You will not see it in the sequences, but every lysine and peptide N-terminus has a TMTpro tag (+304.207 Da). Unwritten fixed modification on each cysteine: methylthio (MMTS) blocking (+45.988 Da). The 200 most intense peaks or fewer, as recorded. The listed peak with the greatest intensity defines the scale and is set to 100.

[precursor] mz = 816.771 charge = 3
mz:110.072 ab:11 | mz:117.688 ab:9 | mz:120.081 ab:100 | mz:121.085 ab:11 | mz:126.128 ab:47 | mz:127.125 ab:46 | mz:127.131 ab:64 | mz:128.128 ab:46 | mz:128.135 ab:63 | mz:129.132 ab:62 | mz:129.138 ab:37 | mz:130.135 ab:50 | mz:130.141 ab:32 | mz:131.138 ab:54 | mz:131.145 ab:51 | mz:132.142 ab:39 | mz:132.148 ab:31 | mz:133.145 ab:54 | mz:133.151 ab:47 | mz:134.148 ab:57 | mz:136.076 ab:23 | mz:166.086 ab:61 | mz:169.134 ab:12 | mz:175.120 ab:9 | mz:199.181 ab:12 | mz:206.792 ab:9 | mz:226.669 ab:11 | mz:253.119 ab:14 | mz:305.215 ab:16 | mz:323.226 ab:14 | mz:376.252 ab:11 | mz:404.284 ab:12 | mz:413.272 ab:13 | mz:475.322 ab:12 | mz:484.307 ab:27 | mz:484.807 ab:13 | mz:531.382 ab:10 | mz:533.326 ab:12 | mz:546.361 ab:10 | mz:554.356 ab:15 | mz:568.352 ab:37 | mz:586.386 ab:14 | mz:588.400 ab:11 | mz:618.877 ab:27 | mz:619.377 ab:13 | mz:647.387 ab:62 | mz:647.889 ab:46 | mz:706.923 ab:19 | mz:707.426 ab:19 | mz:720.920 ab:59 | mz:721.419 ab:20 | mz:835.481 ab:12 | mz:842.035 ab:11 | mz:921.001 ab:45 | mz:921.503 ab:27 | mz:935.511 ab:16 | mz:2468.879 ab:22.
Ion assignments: y1 166.086, y2 253.119, b3^2 484.307, b5^2 568.352, b6^2 618.877, b7^2 647.387, b8^2 720.920, b12^2 921.001, F immonium 120.081, tag ion 305.215, tag reporter 126.128, tag reporter 127.125, tag reporter 127.131, tag reporter 128.128, tag reporter 128.135, tag reporter 129.132, tag reporter 129.138, tag reporter 130.135, tag reporter 130.141, tag reporter 131.138, tag reporter 131.145, tag reporter 132.142, tag reporter 132.148, tag reporter 133.145, tag reporter 133.151, tag reporter 134.148, F immonium+i 121.085, b3^2+i 484.807, b6^2+i 619.377, b7^2+i 647.889, b8^2+i 721.419, b12^2+i 921.503
Candidate sequences: {"KTEPATGFIDGDLIESF": "99%"}
Modifications: only the fixed ones
Matched intensity: 80%
Source protein: DNA damage-binding protein 1 (DDB1, Q16531)
Measured neutral mass: 2447.291 Da
Stretches of unproven order: K1-E3, P4-A5, I9-D12, L13-E15

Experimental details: Species of origin: Homo sapiens. The digest was prepared with trypsin. The peptide ions were fragmented by HCD; the mass spectrometer was Orbitrap Exploris 480.